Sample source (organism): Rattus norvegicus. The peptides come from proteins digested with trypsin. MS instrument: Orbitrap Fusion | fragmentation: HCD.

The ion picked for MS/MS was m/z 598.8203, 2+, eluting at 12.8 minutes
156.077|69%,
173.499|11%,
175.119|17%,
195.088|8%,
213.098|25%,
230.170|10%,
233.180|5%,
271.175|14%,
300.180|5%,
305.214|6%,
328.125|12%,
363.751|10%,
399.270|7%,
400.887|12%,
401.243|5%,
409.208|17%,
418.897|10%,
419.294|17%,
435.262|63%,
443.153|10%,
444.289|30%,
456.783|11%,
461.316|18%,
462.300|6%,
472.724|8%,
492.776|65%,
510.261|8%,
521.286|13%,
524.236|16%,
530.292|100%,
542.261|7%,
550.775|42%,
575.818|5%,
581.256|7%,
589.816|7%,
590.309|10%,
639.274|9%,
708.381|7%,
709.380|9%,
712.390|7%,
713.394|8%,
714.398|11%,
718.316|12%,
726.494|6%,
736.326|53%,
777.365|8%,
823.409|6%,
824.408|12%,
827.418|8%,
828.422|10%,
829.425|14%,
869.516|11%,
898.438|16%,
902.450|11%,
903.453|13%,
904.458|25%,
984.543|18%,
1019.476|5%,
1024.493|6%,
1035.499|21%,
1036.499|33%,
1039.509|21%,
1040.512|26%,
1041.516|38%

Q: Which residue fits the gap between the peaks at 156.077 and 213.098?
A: The two peaks differ by 57.021; this matches glycine (G), residue mass 57.021.

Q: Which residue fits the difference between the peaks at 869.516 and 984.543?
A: A gap of 115.027 fits aspartate (D), residue mass 115.027.

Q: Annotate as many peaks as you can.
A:
- y1, 156.077
- y2-H2O, 195.088
- y2, 213.098
- tag ion, 305.214
- y3, 328.125
- int. PPVD, 409.208
- b5²⁺, 435.262
- y4, 443.153
- b1, 461.316
- b6²⁺, 492.776
- b7²⁺, 521.286
- int. PPVDD, 524.236
- int. PPVDDG, 581.256
- precursor-H2O²⁺, 589.816
- precursor-NH3²⁺, 590.309
- y6, 639.274
- y7-H2O, 718.316
- y7, 736.326
- b5, 869.516
- b6, 984.543

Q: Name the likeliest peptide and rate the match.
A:
1) (+304.21)-RPPVDDGH	0.99

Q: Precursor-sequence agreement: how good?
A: Calculated m/z 598.8208 implies an error of -0.8 ppm.

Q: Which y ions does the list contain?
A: y1, y2, y3, y4, y6 and y7.